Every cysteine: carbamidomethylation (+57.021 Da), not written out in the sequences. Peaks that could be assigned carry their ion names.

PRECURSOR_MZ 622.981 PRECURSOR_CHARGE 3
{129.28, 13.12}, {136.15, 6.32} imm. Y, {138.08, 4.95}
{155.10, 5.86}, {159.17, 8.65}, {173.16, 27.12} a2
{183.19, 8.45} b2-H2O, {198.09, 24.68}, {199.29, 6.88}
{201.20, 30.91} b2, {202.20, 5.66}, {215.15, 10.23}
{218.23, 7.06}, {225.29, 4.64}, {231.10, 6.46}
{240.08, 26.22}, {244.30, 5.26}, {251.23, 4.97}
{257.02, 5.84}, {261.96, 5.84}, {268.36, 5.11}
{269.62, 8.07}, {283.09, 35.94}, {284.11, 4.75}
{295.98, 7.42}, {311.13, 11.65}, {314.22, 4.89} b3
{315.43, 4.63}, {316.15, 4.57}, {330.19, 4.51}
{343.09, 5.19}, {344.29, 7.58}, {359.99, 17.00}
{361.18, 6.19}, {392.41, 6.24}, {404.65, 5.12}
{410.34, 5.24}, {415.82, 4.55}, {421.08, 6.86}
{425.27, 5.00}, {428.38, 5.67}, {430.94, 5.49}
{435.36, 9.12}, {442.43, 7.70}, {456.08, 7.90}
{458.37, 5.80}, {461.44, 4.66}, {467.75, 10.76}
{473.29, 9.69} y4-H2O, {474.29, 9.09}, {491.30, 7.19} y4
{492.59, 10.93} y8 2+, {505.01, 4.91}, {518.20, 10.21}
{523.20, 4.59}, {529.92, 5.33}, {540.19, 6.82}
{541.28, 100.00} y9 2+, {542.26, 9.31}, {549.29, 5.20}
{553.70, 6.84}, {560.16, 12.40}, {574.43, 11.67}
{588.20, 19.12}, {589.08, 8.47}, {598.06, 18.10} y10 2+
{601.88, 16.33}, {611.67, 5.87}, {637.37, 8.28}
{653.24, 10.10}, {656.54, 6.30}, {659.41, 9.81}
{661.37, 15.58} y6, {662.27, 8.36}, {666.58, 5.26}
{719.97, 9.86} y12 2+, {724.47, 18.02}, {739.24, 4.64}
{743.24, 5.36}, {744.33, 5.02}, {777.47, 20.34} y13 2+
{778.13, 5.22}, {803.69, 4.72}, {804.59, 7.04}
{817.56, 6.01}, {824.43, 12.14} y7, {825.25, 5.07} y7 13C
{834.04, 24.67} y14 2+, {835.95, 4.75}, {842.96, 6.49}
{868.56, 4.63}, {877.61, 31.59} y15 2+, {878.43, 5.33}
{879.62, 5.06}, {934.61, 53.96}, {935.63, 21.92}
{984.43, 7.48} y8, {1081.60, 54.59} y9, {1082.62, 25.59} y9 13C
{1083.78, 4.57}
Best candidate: LSLDDEIPCYGLSTRK
Certainty: confident
PTMs: only the fixed ones
Chemical formula: C80H131N21O28S
Backbone bonds with an ion: 10 of 15
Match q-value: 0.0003
Species: Methylorubrum extorquens
Measured neutral mass: 1865.921 Da

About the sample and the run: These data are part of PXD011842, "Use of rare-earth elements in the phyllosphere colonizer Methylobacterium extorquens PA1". In terms of species, the sample is from Methylorubrum extorquens PA1. Conditions of this sample: strain: PA1; material: bacterial cells. The protease used was trypsin. Instrument = Orbitrap Fusion; fragmentation = HCD. Low-resolution MS/MS; allow 0.5 m/z on fragment masses.